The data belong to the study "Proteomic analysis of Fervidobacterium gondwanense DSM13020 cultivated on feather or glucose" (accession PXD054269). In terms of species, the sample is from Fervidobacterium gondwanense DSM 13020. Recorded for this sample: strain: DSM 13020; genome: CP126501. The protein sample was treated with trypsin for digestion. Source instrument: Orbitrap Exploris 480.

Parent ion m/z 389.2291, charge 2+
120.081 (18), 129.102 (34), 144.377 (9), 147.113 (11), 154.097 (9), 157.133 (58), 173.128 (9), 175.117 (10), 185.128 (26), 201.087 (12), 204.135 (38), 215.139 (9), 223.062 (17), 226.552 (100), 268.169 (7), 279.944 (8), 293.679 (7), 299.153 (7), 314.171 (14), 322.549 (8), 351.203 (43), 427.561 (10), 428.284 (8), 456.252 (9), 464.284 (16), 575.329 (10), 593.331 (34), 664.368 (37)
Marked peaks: immonium F (120.081), y1-H2O (129.102), y1 (147.113), a2 (157.133), b2 (185.128), internal AE (201.087), y2 (204.135), b3 (314.171), y3 (351.203), y4 (464.284), y5 (593.331), y6 (664.368)
Top candidate: LAELFGK
How sure: secure, 98%
Molecular formula: C37H60N8O10 | Calculated mass: 776.4432 Da | Precursor mass error: +0.5 ppm | Backbone bonds with an ion: 6 of 6 | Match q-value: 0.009